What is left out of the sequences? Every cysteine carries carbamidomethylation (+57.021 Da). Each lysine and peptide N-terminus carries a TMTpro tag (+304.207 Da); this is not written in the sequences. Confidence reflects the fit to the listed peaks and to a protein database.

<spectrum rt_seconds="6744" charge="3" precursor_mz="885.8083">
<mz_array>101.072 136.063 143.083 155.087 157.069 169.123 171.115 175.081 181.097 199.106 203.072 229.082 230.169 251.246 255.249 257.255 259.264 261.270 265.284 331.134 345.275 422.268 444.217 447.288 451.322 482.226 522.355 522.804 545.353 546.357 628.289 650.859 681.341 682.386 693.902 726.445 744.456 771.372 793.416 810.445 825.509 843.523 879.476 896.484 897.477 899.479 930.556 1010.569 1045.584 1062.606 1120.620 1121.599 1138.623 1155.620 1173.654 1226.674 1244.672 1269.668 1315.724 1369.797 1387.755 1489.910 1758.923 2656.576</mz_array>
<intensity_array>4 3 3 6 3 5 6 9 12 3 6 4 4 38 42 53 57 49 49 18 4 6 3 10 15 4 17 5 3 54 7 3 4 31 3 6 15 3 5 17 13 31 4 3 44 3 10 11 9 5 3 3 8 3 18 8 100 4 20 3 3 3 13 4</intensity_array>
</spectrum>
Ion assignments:
- 101.072: immonium Q
- 143.083: internal-AA
- 181.097: internal-PT-H2O
- 199.106: internal-PT
- 447.288: b2
- 451.322: y1
- 522.355: y2
- 546.357: b3
- 628.289: internal-PTVSDQ
- 682.386: y3
- 726.445: b5-H2O
- 744.456: b5
- 793.416: y4-NH3
- 810.445: y4
- 825.509: b6-H2O
- 843.523: b6
- 879.476: y5-H2O
- 897.477: y5
- 930.556: b7
- 1010.569: y6
- 1045.584: b8
- 1120.620: y7-H2O
- 1121.599: y7-NH3
- 1138.623: y7
- 1155.620: b9-H2O
- 1173.654: b9
- 1226.674: b10-H2O
- 1244.672: b10
- 1269.668: y8
- 1315.724: b11
- 1758.923: b15
Interpretation: AAVPTVSDQAAAMQLSQCAK
How sure: confident, 99%
Modified residues: only the fixed ones
Formula: C100[13C]14H193N27[15N]4O36S2
Theoretical neutral mass: 2654.4017 Da
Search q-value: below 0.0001
Order not fixed by the main ion series: A1-A2, P4-T5

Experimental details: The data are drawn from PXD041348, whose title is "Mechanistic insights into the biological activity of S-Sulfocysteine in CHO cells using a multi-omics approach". Sampled organism(s): Cricetulus griseus. Protein digestion was performed with trypsin. Acquisition was done on timsTOF Pro.